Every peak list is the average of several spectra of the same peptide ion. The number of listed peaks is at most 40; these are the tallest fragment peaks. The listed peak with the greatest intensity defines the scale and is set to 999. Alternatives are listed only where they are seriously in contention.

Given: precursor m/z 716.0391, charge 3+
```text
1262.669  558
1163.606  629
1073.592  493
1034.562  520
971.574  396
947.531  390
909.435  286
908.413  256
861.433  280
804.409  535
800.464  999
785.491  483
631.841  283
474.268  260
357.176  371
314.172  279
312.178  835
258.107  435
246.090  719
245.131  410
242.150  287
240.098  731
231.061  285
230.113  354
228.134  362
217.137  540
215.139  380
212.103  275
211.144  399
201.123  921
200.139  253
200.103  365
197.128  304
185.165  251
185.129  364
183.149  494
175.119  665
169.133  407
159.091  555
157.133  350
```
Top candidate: DDLQELAVVESFPTKIEGR (very likely)
PTMs: none; Elemental formula: C94H152N24O33; Monoisotopic mass: 2145.0954 Da; Protein match: Translation initiation factor IF-3 (infC, P0A707); Protein positions: 150-168
Assignments: 175.119 [y1]; 474.268 [y4]; 800.464 [y7]; 947.531 [y8]; 1034.562 [y9]; 1163.606 [y10]; 1262.669 [y11]; 631.841 [y11^2]; 231.061 [b2]; 314.172 [int. ELA]; 357.176 [int. DLQ]

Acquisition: The biological source of the sample is Escherichia coli. The fragments were produced by HCD.